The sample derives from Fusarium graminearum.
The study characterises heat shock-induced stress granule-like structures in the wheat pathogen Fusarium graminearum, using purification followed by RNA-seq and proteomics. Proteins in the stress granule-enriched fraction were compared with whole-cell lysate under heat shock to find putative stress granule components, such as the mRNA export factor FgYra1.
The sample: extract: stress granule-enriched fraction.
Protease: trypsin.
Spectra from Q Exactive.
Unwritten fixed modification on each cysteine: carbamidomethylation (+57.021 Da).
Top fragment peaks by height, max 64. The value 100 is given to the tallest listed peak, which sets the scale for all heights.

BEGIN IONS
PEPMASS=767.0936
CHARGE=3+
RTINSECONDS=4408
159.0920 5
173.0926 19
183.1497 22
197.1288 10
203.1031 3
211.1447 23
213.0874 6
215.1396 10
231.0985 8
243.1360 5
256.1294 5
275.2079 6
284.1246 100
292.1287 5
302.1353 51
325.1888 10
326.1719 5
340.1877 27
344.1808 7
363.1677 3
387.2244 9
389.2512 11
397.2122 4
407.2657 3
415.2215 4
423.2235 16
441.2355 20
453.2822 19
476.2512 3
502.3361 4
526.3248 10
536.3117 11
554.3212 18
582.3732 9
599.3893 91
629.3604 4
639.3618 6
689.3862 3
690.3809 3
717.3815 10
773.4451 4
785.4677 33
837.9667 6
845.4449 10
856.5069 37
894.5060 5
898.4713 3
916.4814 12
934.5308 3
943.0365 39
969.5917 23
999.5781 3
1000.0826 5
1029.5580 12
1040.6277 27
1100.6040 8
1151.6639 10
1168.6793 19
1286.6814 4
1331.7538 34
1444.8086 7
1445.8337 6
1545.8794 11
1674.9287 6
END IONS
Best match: ATEIPLETLYQAIAWPLNKK
How sure: 99%
Runners-up: -
Elemental formula: C108H171N25O30
Calculated monoisotopic mass: 2298.2624 Da
Bond coverage: 16 of 19
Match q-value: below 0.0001
From protein: Eukaryotic translation initiation factor 2 subunit alpha (FUG_LOCUS356207, A0A2H3FK64)
Position in protein: 118-137
Taxon: Gibberella zeae
Order not shown by the fragments: A1-T2, T8-L9
Fragment assignments: 284.1246 is b3-H2O | 599.3893 is y5 | 302.1353 is b3 | 943.0365 is y16++ | 856.5069 is y7 | 1331.7538 is y11 | 785.4677 is y6 | 340.1877 is internal-EIP | 1040.6277 is y9 | 211.1447 is internal-IP | 969.5917 is y8 | 183.1497 is internal-IP-CO | 441.2355 is internal-TEIP | 453.2822 is internal-PLNK | 173.0926 is b2 | 1168.6793 is y10 | 554.3212 is internal-PLETL | 389.2512 is y3 | 1545.8794 is y13 | 717.3815 is internal-PLETLY | 325.1888 is internal-PLN | 1151.6639 is y10-NH3 | 215.1396 is internal-TL | 197.1288 is internal-TL-H2O | 387.2244 is a4 | 231.0985 is internal-TE | 344.1808 is internal-TEI | 275.2079 is y2 | 1674.9287 is y14 | 837.9667 is y14++ | 213.0874 is internal-TE-H2O | 326.1719 is internal-TEI-H2O | 894.5060 is y15++ | 1000.0826 is y17++ 13C | 159.0920 is imm W | 292.1287 is internal-YQ | 243.1360 is internal-EI | 415.2215 is b4 | 397.2122 is b4-H2O | 502.3361 is y4 | 773.4451 is y13++ | 999.5781 is y17++ | 934.5308 is y16-NH3++ | 476.2512 is internal-LYQA | 203.1031 is internal-TE-CO | 363.1677 is internal-YQA